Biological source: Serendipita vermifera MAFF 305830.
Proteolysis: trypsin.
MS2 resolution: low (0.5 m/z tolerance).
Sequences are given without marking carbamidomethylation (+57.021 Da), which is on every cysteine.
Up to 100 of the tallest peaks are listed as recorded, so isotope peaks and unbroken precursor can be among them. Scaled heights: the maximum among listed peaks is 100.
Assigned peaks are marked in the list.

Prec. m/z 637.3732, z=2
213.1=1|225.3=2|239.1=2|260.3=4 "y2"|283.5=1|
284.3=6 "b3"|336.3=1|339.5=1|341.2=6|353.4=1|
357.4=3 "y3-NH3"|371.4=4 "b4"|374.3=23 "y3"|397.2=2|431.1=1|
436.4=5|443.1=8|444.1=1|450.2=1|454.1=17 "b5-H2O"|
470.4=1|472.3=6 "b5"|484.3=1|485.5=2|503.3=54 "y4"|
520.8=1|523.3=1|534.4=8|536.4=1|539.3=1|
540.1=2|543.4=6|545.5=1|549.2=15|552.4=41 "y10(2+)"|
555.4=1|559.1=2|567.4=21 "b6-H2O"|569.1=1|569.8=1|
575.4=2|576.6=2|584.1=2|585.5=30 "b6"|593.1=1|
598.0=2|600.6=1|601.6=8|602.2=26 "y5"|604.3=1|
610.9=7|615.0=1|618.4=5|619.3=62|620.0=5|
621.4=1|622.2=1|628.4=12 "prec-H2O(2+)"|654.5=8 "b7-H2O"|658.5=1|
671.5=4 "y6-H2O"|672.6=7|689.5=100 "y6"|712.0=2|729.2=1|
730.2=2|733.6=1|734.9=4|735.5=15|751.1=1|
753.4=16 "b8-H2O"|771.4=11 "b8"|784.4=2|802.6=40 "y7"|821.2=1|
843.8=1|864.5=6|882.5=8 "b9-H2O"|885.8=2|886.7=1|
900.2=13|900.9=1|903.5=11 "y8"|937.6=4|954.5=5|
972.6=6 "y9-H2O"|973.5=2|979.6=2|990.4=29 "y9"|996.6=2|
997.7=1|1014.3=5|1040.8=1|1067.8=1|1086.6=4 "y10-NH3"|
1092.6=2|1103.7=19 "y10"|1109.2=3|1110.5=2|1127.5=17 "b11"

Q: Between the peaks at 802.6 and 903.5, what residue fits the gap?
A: The spacing comes out at 100.9. That corresponds to threonine (T), residue mass 101.0.

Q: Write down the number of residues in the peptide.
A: 12 residues.

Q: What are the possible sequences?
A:
- AVISTLSVENLK, probability 99%

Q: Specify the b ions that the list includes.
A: b3, b4, b5, b6, b8 and b11.

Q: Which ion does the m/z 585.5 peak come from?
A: m/z 585.5 = b6; the first 6 residues (AVISTL), charge 1+.

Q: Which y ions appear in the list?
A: y2, y3, y4, y5, y6, y7, y8, y9 and y10.